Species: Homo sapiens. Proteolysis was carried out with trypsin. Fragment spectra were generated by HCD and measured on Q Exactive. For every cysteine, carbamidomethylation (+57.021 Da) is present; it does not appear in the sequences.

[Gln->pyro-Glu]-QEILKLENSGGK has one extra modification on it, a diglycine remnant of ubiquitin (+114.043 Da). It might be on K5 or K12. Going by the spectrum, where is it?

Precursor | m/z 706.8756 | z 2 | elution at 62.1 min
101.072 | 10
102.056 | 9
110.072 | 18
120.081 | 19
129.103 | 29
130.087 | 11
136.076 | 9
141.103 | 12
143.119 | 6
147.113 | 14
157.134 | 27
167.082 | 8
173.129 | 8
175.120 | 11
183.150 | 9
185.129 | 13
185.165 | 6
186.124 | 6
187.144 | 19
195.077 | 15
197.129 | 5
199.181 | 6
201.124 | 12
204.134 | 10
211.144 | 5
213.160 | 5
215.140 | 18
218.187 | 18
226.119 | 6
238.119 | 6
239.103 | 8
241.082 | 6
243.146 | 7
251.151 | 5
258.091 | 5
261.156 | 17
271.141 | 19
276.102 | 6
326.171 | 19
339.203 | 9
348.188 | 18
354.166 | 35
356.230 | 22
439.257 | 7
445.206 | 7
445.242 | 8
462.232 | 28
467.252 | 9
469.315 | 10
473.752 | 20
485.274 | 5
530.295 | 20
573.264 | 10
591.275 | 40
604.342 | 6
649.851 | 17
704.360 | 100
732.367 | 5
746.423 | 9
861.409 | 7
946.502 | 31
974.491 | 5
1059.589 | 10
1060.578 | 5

Ion(s) y4 at 348.188, y6 at 591.275 and y7 at 704.360: match for K5, no match for K12. The site is K5, that is, [Gln->pyro-Glu]-QEILK[GG]LENSGGK.

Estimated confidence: 0.99
Peaks accounted for:
101.072 → Imm-Q
102.056 → Imm-E
129.103 → y1-H2O
130.087 → y1-NH3
147.113 → y1
186.124 → y2-H2O
204.134 → y2
241.082 → b2
243.146 → y3-H2O
261.156 → y3
326.171 → a3
348.188 → y4
354.166 → b3
356.230 → int LK[GG]
439.257 → a4
445.206 → y5-NH3
462.232 → y5
467.252 → b4
469.315 → int ILK[GG]
473.752 → y8²⁺
485.274 → int K[GG]LE
530.295 → y9²⁺
573.264 → y6-H2O
591.275 → y6
704.360 → y7
946.502 → y8
1059.589 → y9